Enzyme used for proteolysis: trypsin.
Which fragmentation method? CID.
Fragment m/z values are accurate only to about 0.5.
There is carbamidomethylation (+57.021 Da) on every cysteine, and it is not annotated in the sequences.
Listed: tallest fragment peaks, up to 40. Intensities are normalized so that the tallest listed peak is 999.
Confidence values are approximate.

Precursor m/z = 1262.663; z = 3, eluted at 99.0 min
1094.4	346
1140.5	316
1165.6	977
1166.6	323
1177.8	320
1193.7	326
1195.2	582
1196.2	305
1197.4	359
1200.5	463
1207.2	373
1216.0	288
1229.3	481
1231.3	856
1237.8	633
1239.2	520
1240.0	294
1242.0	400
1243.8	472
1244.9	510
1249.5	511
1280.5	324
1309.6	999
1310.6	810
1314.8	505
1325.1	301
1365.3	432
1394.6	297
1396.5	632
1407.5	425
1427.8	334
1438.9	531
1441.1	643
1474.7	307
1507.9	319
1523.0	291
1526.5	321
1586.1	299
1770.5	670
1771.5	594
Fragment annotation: 1280.5 [y12], 1239.2 [y23²⁺], 1309.6 [b12], 1523.0 [b28²⁺], 1310.6 [b12 M+1]
ID: KPSPEELDKGIDPDSPLFQAILDNPVVQ(deam)LGLTNPK [15%] or KPSPEELDKGIDPDSPLFQ(deam)AILDNPVVQLGLTNPK [15%] or KPSPEELDKGIDPDSPLFQAILDNPVVQLGLTNPK picked at isotope +1 [10%] or KPSPEELDKGIDPDSPLFQAILDNPVVQLGLTN(deam)PK [10%] or something else [50%]
Observed mass: 3784.967 Da